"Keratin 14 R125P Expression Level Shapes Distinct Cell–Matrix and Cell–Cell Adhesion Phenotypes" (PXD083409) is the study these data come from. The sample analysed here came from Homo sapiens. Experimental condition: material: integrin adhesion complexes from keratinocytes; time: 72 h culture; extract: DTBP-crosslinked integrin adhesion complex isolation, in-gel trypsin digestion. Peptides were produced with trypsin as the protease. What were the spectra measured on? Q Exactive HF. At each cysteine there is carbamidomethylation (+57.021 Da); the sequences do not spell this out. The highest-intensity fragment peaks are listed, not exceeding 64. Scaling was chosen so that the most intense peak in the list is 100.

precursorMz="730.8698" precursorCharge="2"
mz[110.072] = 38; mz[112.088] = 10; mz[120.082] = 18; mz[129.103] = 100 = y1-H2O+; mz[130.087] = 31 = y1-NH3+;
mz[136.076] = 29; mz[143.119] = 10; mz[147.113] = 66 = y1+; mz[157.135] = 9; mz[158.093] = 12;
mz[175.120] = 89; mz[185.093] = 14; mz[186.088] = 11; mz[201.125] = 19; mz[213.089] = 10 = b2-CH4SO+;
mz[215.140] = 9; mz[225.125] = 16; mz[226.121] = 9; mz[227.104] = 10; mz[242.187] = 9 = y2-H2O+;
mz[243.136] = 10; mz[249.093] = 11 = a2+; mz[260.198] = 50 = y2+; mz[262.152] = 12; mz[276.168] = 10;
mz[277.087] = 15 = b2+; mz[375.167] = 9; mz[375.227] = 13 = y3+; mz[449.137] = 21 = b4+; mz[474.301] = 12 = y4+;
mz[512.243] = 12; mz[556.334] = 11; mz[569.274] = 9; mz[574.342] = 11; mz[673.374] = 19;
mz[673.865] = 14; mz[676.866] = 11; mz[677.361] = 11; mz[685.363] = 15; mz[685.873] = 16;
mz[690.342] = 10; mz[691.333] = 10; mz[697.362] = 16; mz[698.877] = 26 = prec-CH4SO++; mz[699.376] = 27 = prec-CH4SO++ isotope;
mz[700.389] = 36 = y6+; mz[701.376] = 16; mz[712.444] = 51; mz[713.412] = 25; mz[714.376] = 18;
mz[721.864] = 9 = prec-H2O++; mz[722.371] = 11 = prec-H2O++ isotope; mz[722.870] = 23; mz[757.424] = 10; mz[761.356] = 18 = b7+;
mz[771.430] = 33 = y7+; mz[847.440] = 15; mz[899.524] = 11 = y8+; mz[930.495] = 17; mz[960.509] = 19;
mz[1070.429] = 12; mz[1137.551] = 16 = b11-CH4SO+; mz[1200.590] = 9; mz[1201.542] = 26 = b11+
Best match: M[Oxidation]EGDLKAPEVDIK (99%)
Mods: oxidation on M1 | Theoretical neutral mass: 1459.7228 Da | Error: +1.5 ppm | Share of listed intensity explained: 43% | Bond coverage: 9 of 12 | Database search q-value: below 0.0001 | Taxon: Homo sapiens | Precursor neutral mass: 1459.725 Da